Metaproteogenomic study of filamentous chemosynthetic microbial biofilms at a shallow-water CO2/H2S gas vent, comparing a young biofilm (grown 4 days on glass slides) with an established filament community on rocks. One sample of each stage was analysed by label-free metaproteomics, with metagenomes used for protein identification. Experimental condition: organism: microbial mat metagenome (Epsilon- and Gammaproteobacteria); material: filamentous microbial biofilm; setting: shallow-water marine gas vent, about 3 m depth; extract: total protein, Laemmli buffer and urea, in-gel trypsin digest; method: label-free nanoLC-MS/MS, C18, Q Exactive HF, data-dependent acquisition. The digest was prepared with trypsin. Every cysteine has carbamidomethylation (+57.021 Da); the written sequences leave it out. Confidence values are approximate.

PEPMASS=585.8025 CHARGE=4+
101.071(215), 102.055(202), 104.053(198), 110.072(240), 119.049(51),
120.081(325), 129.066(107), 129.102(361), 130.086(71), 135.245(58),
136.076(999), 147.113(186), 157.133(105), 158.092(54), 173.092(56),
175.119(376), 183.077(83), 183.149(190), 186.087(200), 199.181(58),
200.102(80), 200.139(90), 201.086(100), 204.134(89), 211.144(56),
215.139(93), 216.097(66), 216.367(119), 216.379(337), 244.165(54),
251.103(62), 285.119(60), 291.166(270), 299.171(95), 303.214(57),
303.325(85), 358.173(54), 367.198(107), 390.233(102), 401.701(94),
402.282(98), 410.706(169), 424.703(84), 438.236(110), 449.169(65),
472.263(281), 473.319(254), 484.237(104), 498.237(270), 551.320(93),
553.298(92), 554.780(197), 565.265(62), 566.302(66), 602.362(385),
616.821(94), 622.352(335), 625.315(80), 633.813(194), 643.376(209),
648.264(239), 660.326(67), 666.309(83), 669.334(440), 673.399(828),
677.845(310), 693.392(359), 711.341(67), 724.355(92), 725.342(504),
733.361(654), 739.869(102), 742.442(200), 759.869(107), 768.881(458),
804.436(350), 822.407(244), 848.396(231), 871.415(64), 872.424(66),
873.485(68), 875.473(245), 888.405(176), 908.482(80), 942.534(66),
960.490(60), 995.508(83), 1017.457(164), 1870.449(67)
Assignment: EAPREQHFITGAQAMAEAVKR (0.99)
Modifications: none | Formula: C100H162N32O31S | Error: +0.2 ppm | Share of listed intensity explained: 48% | Bond coverage: 16 of 20 | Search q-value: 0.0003 | Residues the ladder does not order: E1-A2, P3-Q6
Explained peaks:
175.119 → y1+
303.214 → y2+
402.282 → y3+
473.319 → y4+
602.362 → y5+
673.399 → y6+
804.436 → y7+
875.473 → y8+
438.236 → y8++
566.302 → y11++
616.821 → y12++
201.086 → b2+
711.341 → b6+
848.396 → b7+
424.703 → b7++
498.237 → b8++
554.780 → b9++
633.813 → b11++
669.334 → b12++
733.361 → b13++
768.881 → b14++
158.092 → y1-NH3+
183.077 → b2-H2O+
565.265 → b5-H2O+
660.326 → b12-H2O++
724.355 → b13-H2O++
759.869 → b14-H2O++
102.055 → a1+
173.092 → a2+
129.066 → int(GA)
200.102 → int(AQ)
215.139 → int(IT)
358.173 → int(TGAQ)
101.071 → imm Q
104.053 → imm M
110.072 → imm H
120.081 → imm F